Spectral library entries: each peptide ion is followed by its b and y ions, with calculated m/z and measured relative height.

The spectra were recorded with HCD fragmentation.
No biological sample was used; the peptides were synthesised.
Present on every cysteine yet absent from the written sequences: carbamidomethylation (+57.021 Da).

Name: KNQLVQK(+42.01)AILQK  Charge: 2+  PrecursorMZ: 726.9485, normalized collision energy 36
147.11 98 y1
243.15 47 b2
275.17 60 y2
371.20 30 b3
388.26 100 y3
441.26 70 b7 2+
476.78 12 b8 2+
484.29 33 b4
485.31 12 y8 2+
501.34 44 y4
572.38 51 y5
583.36 49 b5
711.41 40 b6
742.48 53 y6
870.54 37 y7
881.52 37 b7
952.56 98 b8
969.61 67 y8
1065.64 74 b9
1082.69 21 y9
1178.73 19 b10
1210.75 9 y10
1324.79 26 y11

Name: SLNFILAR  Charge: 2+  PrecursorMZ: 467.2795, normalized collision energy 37
175.12 42 y1
201.12 31 b2
246.16 17 y2
315.17 9 b3
359.24 48 y3
462.23 2 b4
472.32 50 y4
619.39 47 y5
733.44 100 y6

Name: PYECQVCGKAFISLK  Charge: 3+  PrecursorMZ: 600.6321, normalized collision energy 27
147.11 20 y1
260.20 7 y2
261.12 25 b2
347.23 10 y3
390.17 12 b3
432.27 3 y8 2+
460.31 2 y4
512.29 11 y9 2+
550.20 3 b4
561.82 6 y10 2+
597.26 5 b10 2+
607.38 8 y5
625.85 6 y11 2+
670.79 2 b11 2+
678.26 13 b5
678.42 15 y6
705.87 34 y12 2+
770.39 100 y13 2+
777.32 13 b6
827.39 2 b14 2+
851.92 86 y14 2+
863.53 15 y8
937.35 4 b7
1023.57 20 y9
1122.63 5 y10
1250.69 2 y11

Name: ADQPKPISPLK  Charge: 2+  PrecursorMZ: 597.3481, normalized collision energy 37
147.11 66 y1
187.07 39 b2
260.20 18 y2
315.13 27 b3
319.17 1 b6 2+
327.71 3 y6 2+
357.25 72 y3
391.76 3 y7 2+
412.18 5 b4
419.23 2 b8 2+
440.29 7 y8 2+
444.28 49 y4
467.75 2 b9 2+
540.28 2 b5
557.37 4 y5
561.83 4 y10 2+
654.42 100 y6
750.41 5 b7
782.51 12 y7
837.45 19 b8
879.57 55 y8
1047.58 2 b10

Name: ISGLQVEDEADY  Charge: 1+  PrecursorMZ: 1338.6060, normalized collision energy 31
182.08 5 y1
201.12 19 b2
258.14 100 b3
297.11 10 y2
368.15 5 y3
371.23 54 b4
499.29 84 b5
598.36 56 b6
727.40 22 b7
741.26 3 y6
842.43 29 b8
968.38 3 y8
971.47 11 b9
1042.51 5 b10
1157.53 10 b11

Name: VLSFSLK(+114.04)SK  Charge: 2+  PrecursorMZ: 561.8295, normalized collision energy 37
147.11 5 y1
213.16 43 b2
234.14 8 y2
300.19 7 b3
476.28 47 y3
589.37 26 y4
676.40 54 y5
823.47 32 y6
910.50 100 y7
1023.58 15 y8